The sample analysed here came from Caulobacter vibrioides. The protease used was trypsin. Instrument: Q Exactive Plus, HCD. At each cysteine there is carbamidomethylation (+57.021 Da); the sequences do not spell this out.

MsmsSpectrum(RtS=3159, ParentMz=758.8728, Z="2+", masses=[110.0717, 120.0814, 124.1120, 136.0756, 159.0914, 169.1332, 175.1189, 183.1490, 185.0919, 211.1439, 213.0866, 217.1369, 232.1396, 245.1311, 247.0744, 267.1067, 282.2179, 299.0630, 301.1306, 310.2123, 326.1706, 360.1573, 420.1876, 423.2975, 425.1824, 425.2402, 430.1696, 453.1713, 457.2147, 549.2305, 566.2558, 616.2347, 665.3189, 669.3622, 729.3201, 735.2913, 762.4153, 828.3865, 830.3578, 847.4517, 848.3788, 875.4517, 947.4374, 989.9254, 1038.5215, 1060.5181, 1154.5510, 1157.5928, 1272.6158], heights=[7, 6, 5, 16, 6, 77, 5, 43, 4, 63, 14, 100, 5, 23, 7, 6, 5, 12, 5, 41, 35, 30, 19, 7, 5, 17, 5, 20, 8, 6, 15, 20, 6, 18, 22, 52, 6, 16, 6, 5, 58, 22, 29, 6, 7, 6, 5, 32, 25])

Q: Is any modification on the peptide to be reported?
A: Nope.

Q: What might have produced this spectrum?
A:
1. IMDPLVIGEEHYT: 0.99

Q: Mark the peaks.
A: y3 = 420.19, y4 = 549.23, y6 = 735.29, y7 = 848.38, y8 = 947.44, y9 = 1060.52, y10 = 1157.59, y11 = 1272.62, b2 = 245.13, b3 = 360.16, b4 = 457.21, b6 = 669.36, y7-18 = 830.36, a2 = 217.14, internal-PL-28 = 183.15, internal-DP-28 = 185.09, internal-PL = 211.14, internal-DP = 213.09, internal-MD = 247.07, internal-EH = 267.11, internal-HY = 301.13, internal-PLV = 310.21, internal-DPL = 326.17, internal-PLVI = 423.30, internal-DPLV = 425.24, internal-EHY = 430.17, internal-GEEH = 453.17, imm H = 110.07, imm Y = 136.08

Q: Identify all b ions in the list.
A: b2, b3, b4 and b6.

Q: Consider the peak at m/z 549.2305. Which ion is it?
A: Ion y4 is the peak at m/z 549.2305: the last 4 residues (EHYT), charge 1+.

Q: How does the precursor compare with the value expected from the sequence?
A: Error in ppm: +2.1 (calculated m/z 758.8712).

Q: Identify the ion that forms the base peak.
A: Peak at m/z 217.1369, assigned a2: the first 2 residues (IM), charge 1+, minus CO.